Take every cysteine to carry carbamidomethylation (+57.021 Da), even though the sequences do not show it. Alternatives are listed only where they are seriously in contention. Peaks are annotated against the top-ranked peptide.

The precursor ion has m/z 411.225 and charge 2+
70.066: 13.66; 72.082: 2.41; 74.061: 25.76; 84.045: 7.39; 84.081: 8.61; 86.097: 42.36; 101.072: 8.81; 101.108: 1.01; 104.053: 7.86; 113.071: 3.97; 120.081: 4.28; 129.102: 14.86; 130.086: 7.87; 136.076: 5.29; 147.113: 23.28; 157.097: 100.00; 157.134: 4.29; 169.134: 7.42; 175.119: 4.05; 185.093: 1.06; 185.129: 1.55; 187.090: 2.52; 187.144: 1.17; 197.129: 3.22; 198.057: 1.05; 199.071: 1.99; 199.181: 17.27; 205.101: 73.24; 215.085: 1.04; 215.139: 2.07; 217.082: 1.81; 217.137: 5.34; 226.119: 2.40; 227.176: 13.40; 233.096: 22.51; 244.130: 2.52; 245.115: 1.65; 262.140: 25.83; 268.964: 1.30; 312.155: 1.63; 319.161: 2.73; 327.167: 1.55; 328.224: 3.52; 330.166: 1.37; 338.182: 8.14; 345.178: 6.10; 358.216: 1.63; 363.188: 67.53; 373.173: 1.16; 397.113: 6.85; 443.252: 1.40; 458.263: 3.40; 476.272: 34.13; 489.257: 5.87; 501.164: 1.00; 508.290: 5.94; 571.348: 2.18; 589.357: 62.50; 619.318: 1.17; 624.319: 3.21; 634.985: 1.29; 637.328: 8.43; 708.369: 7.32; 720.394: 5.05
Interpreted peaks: 147.113 = y1, 262.140 = y2, 363.188 = y3, 476.272 = y4, 589.357 = y5, 720.394 = y6, 233.096 = b2, 129.102 = y1-H2O, 130.086 = y1-NH3, 244.130 = y2-H2O, 245.115 = y2-NH3, 345.178 = y3-H2O, 458.263 = y4-H2O, 571.348 = y5-H2O, 215.085 = b2-H2O, 74.061 = a1, 205.101 = a2, 187.144 = int IT-CO, 197.129 = int IT-H2O, 199.071 = int TD-H2O, 199.181 = int LI-CO, 215.139 = int IT, 217.082 = int TD, 227.176 = int LI, 312.155 = int ITD-H2O, 328.224 = int LIT, 330.166 = int ITD, 358.216 = int MLI, 443.252 = int LITD, 84.081 = K-NH3 immonium, 86.097 = L/I immonium, 101.108 = K immonium, 104.053 = M immonium
Candidate: TMLITDK (confidence 0.99)
PTMs: none
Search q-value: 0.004
Neutral mass: 820.435 Da
Order not shown by the fragments: none

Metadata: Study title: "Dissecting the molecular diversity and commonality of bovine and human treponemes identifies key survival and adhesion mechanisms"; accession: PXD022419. Sample details: organism: Treponema phagedenis; material: cell pellet. The peptides come from proteins digested with trypsin. Tandem mass spectra were obtained on Q Exactive.